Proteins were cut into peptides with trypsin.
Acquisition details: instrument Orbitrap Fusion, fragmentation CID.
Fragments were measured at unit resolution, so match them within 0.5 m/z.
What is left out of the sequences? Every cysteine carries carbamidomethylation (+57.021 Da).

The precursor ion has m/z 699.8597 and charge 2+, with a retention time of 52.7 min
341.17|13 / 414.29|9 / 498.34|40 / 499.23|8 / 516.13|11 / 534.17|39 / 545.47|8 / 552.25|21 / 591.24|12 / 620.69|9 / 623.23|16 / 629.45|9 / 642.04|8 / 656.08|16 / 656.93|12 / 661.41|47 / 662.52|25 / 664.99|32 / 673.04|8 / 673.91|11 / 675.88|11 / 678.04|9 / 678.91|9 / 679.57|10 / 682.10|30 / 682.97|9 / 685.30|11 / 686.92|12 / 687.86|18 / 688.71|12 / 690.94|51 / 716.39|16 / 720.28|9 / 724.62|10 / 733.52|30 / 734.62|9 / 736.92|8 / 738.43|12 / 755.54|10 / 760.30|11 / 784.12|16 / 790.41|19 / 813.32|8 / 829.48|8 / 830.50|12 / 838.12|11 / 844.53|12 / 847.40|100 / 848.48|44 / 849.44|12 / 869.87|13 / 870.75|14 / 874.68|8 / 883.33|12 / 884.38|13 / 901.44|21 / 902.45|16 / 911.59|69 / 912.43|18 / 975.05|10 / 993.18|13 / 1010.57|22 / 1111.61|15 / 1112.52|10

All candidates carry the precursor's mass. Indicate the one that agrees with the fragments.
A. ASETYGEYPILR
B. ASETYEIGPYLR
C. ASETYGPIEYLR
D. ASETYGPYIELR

Option A. For the b and y ions, the match counts are 10 for A, 5 for B, 6 for C and 6 for D.

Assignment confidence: 99%
Marked peaks:
| m/z | ion |
|---|---|
| 498.34 | y4 |
| 499.23 | y4 13C |
| 534.17 | b5-18 |
| 552.25 | b5 |
| 591.24 | b6-18 |
| 661.41 | y5 |
| 662.52 | y5 13C |
| 690.94 | parent-18^2 |
| 720.28 | b7-18 |
| 738.43 | b7 |
| 790.41 | y6 |
| 829.48 | y7-18 |
| 830.50 | y7-17 |
| 847.40 | y7 |
| 848.48 | y7 13C |
| 883.33 | b8-18 |
| 901.44 | b8 |
| 1010.57 | y8 |
| 1111.61 | y9 |
| 1112.52 | y9 13C |